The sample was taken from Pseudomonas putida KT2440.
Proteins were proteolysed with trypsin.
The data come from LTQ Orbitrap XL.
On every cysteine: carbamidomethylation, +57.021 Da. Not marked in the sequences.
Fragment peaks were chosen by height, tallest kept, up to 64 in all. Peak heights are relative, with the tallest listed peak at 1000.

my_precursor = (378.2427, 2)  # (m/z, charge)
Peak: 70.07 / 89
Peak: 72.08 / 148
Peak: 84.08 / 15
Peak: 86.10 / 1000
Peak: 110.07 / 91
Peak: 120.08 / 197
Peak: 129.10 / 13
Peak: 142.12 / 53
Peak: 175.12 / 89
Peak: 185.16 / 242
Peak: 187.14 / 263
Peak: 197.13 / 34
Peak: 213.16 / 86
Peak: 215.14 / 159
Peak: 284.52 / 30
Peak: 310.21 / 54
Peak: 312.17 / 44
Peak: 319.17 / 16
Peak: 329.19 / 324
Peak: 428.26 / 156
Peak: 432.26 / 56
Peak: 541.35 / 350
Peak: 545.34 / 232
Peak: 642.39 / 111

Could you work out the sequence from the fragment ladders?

The 2+ precursor at m/z 378.2427 corresponds to a neutral mass of 754.471 Da.

y ladder as read from the C-terminus, with water plus a proton (19.018) as the base:
y1 175.12: +156.10 = R
y3 329.19: +154.07 = a gap that may be G + P (this step gives no order)
y4 428.26: +99.07 = V
y5 541.35: +113.09 = L/I
y6 642.39: +101.04 = T
Step from the last y ion to MH+: 113.09 = L/I

These steps get as far as LTLV[154.07]R, leaving the gaps open. Read L as L or I.

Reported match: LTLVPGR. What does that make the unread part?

Gap 154.07 -> PG (154.074)
Whole peptide: calculated 754.470 Da, measured 754.471.

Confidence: high, 99%
Fragment assignments: 70.07 -> Imm-P, 72.08 -> Imm-V, 86.10 -> Imm-L/I, 175.12 -> y1, 185.16 -> int(LV-CO), 187.14 -> a2, 197.13 -> b2-H2O, 213.16 -> int(LV), 215.14 -> b2, 310.21 -> b3-H2O, 312.17 -> y3-NH3, 329.19 -> y3, 428.26 -> y4, 541.35 -> y5, 642.39 -> y6